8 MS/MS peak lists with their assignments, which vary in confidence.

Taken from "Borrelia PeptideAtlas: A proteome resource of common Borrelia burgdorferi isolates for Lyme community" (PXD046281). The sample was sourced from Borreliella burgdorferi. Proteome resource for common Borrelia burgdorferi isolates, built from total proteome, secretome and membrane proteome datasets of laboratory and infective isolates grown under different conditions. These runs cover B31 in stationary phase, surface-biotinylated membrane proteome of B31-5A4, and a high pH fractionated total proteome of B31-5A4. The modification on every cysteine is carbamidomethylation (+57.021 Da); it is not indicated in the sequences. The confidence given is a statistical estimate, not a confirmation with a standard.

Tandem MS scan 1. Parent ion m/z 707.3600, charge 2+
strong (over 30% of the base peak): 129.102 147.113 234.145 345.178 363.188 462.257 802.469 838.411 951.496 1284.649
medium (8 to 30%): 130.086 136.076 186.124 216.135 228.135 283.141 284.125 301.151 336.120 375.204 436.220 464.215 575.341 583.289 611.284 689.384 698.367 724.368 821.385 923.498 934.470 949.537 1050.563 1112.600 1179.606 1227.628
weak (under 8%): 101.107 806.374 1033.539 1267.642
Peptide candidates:
* KGDYFLNIVESK picked at isotope +1 - 0.90
Backbone bonds with an ion: 11 of 11; Residues whose order the peaks leave open: none
Peak identities: 147.113 [y1], 234.145 [y2], 363.188 [y3], 462.257 [y4], 575.341 [y5], 689.384 [y6], 802.469 [y7], 949.537 [y8], 1112.600 [y9], 1227.628 [y10], 1284.649 [y11], 186.124 [b2], 301.151 [b3], 464.215 [b4], 611.284 [b5], 724.368 [b6], 838.411 [b7], 951.496 [b8], 1050.563 [b9], 1179.606 [b10], 129.102 [y1-H2O], 130.086 [y1-NH3], 216.135 [y2-H2O], 345.178 [y3-H2O], 283.141 [b3-H2O], 284.125 [b3-NH3], 821.385 [b7-NH3], 934.470 [b8-NH3], 1033.539 [b9-NH3], 101.107 [a1], 436.220 [a4], 583.289 [a5], 923.498 [a8], 698.367 [parent-NH3^2], 228.135 [int. LN], 336.120 [int. GDY], 375.204 [int. FLN], 136.076 [immonium Y]

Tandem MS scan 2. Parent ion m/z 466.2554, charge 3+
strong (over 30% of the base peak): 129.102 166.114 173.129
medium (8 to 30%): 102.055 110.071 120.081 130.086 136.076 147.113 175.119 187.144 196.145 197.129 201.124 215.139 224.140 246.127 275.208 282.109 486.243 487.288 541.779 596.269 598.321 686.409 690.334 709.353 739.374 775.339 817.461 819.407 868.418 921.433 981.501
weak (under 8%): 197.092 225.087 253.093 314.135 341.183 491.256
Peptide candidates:
* SILTLEHDPN[Deamidated]KK picked at isotope +1 - 0.99
Backbone bonds with an ion: 8 of 11; Residues whose order the peaks leave open: S1-I2, H7-D8, P9-N10
Peak identities: 147.113 [y1], 275.208 [y2], 487.288 [y4], 739.374 [y6], 868.418 [y7], 981.501 [y8], 491.256 [y8^2], 541.779 [y9^2], 598.321 [y10^2], 201.124 [b2], 129.102 [y1-H2O], 130.086 [y1-NH3], 173.129 [a2], 187.144 [int. LT-CO], 197.129 [int. LT-H2O], 215.139 [int. LT], 253.093 [int. HD], 341.183 [int. PN[Deamidated]K], 102.055 [immonium E], 110.071 [immonium H]

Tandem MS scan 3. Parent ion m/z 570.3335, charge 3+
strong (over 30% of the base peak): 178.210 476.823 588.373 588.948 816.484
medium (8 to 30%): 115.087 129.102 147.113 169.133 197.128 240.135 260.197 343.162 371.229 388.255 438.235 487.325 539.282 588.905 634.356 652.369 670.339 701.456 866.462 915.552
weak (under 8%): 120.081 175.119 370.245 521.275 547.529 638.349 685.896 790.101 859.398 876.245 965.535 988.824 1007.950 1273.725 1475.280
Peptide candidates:
* [Acetyl]-VPVPTGSIVDLTVQLK picked at isotope +1 - 0.99
Backbone bonds with an ion: 9 of 15; Residues whose order the peaks leave open: V1-V3, P4-I8
Peak identities: 147.113 [y1], 260.197 [y2], 388.255 [y3], 487.325 [y4], 588.373 [y5], 701.456 [y6], 816.484 [y7], 915.552 [y8], 685.896 [y13^2], 129.102 [y1-H2O], 370.245 [y3-H2O], 371.229 [y3-NH3], 343.162 [int. PTGS], 539.282 [int. PVPTGS]

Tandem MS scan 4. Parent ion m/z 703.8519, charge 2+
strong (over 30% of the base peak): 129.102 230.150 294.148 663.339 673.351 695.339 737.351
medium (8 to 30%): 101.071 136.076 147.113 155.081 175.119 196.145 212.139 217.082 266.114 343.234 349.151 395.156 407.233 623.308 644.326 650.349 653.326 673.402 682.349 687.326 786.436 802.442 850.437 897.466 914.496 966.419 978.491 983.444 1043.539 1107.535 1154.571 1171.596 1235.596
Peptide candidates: no reliable match

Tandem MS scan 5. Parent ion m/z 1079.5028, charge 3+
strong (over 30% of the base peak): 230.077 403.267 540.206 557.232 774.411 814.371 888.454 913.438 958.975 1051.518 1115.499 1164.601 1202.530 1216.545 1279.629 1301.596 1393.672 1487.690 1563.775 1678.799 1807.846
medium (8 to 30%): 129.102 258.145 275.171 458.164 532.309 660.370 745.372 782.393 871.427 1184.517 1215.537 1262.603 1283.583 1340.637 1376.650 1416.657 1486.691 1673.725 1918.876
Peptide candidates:
* N[Deamidated]NNNVKEVSDSVQEDGLNDLYNNQEKQK - 0.75
* NN[Deamidated]NNVKEVSDSVQEDGLNDLYNNQEKQK - 0.20
Peak identities (top candidate): 275.171 [y2], 403.267 [y3], 532.309 [y4], 660.370 [y5], 774.411 [y6], 888.454 [y7], 1051.518 [y8], 1164.601 [y9], 1279.629 [y10], 1393.672 [y11], 1563.775 [y13], 782.393 [y13^2], 1678.799 [y14], 1807.846 [y15], 1340.637 [y23^2], 230.077 [b2], 458.164 [b4], 557.232 [b5], 814.371 [b7], 913.438 [b8], 1115.499 [b10], 1202.530 [b11], 1301.596 [b12], 1673.725 [b15], 129.102 [y1-H2O], 258.145 [y2-NH3], 871.427 [y7-NH3], 1262.603 [y10-NH3], 1376.650 [y11-NH3], 745.372 [y12-NH3^2], 1918.876 [y16-NH3], 540.206 [b5-NH3], 1184.517 [b11-H2O], 1283.583 [b12-H2O]

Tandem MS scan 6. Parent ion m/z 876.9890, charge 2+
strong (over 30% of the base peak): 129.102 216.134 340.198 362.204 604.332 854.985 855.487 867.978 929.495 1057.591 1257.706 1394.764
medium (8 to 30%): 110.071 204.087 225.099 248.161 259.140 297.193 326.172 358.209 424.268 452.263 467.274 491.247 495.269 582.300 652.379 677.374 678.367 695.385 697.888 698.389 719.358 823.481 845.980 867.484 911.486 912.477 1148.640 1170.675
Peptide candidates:
* [Acetyl]-SKVHSIKPIDLENTK picked at isotope +2 - 0.99
Backbone bonds with an ion: 10 of 14; Residues whose order the peaks leave open: S1-V3, P8-I9, T14-K15
Peak identities: 248.161 [y2], 362.204 [y3], 491.247 [y4], 604.332 [y5], 719.358 [y6], 929.495 [y8], 1057.591 [y9], 1170.675 [y10], 1257.706 [y11], 1394.764 [y12], 697.888 [y12^2], 695.385 [b12^2], 129.102 [y1-H2O], 911.486 [y8-H2O], 912.477 [y8-NH3], 867.484 [parent-NH3^2], 225.099 [int. HS], 326.172 [int. PID], 452.263 [int. KVHS], 110.071 [immonium H], 698.389 [y12^2 13C], 867.978 [parent-NH3^2 13C]

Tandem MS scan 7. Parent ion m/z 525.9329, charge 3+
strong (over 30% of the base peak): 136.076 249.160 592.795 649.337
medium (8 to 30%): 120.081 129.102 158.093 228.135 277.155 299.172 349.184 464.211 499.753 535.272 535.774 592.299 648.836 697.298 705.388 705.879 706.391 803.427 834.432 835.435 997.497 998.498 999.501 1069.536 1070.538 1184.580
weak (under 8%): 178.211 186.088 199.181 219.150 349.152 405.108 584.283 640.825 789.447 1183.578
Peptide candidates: no peptide assigned

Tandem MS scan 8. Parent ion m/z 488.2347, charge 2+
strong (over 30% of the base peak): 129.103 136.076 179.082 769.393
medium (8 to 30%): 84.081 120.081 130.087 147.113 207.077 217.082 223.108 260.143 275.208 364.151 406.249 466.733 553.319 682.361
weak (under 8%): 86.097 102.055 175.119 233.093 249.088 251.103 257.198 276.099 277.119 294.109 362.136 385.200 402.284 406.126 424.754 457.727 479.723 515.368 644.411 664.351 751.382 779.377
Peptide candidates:
* [Acetyl]-YSEFMKK picked at isotope +1 - 0.90
Backbone bonds with an ion: 6 of 6; Residues whose order the peaks leave open: none
Peak identities: 147.113 [y1], 275.208 [y2], 406.249 [y3], 553.319 [y4], 682.361 [y5], 769.393 [y6], 385.200 [y6^2], 129.103 [y1-H2O], 130.087 [y1-NH3], 257.198 [y2-H2O], 664.351 [y5-H2O], 751.382 [y6-H2O], 217.082 [int. SE], 260.143 [int. MK], 277.119 [int. EF], 364.151 [int. SEF], 84.081 [immonium K-NH3], 102.055 [immonium E], 120.081 [immonium F], 136.076 [immonium Y]